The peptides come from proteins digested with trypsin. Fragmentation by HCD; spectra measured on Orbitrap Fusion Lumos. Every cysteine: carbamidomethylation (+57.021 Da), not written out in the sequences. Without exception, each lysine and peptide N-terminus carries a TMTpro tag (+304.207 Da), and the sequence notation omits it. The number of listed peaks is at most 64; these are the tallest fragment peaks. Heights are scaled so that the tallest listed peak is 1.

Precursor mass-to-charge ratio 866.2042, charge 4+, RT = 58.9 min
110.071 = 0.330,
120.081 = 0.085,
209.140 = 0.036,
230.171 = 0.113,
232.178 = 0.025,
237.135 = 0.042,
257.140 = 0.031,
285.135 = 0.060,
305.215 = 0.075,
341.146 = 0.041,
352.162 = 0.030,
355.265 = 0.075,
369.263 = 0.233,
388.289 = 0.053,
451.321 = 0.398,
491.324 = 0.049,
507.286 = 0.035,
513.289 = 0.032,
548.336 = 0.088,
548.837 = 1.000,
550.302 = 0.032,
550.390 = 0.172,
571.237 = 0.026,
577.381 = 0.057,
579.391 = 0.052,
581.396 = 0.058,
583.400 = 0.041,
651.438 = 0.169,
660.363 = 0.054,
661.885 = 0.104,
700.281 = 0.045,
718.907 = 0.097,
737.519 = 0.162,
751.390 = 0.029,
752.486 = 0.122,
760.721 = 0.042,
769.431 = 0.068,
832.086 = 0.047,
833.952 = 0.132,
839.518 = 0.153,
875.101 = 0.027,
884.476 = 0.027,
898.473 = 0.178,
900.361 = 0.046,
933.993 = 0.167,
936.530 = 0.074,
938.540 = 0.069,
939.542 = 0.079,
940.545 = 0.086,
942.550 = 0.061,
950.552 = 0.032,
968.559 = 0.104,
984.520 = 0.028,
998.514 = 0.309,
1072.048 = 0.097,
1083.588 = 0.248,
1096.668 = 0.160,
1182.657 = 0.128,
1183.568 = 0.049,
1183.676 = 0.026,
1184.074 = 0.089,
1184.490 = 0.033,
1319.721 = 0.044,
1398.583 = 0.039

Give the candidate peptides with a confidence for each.
KPFDPENTEEAEFHVDESTTVK - 99%

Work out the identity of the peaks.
{"110.071": "H immonium", "120.081": "F immonium", "209.140": "internal-HV-CO", "237.135": "internal-HV", "257.140": "internal-FH-CO", "285.135": "internal-FH", "305.215": "tag ion", "341.146": "internal-PEN", "352.162": "internal-HVD", "369.263": "b1++", "451.321": "y1+", "491.324": "b3++", "548.837": "b4++", "550.390": "y2+", "571.237": "internal-PENTE", "651.438": "y3+", "660.363": "y9++", "661.885": "b6++", "700.281": "internal-PENTEE", "718.907": "b7++", "737.519": "b1+", "752.486": "y4+", "760.721": "b14+++", "769.431": "b8++", "832.086": "b16+++", "833.952": "b9++", "839.518": "y5+", "875.101": "b17+++", "898.473": "b10++", "933.993": "b11++", "950.552": "y6-H2O+", "968.559": "y6+", "998.514": "b12++", "1072.048": "b13++", "1083.588": "y7+", "1096.668": "b4+", "1182.657": "y8+", "1183.568": "y18++", "1184.074": "y18++ isotope", "1319.721": "y9+"}

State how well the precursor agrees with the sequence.
With a calculated m/z of 866.2028, the error comes to +1.6 ppm.